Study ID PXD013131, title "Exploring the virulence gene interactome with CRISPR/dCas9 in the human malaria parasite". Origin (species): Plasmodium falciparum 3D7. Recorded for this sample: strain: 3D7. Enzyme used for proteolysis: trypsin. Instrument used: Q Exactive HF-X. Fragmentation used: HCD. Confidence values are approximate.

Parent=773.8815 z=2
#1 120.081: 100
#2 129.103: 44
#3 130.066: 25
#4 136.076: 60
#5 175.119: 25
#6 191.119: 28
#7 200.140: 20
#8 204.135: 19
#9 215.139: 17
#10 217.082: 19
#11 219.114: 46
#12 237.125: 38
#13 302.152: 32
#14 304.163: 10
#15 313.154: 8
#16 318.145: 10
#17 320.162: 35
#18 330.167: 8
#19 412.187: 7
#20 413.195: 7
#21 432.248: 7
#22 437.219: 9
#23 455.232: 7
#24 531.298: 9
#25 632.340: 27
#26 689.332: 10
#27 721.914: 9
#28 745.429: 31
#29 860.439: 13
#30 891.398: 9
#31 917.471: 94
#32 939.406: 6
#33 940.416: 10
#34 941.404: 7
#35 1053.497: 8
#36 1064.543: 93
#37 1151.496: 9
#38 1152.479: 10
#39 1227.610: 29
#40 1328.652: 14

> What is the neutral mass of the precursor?
1545.748 Da, from (m/z − 1.00728) × 2.

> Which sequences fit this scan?
FATYFGDITNIER
How sure: firm
Runners-up: nothing close

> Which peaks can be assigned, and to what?
120.08: imm(F); 136.08: imm(Y); 175.12: y1; 191.12: a2; 215.14: int(IT); 219.11: b2; 302.15: b3-18; 304.16: y2; 320.16: b3; 330.17: int(DIT); 412.19: int(TYF); 531.30: y4; 632.34: y5; 745.43: y6; 917.47: y8; 1064.54: y9; 1227.61: y10; 1328.65: y11

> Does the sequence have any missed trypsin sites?
No missed cleavages.

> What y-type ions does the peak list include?
y1, y2, y4, y5, y6, y8, y9, y10 and y11.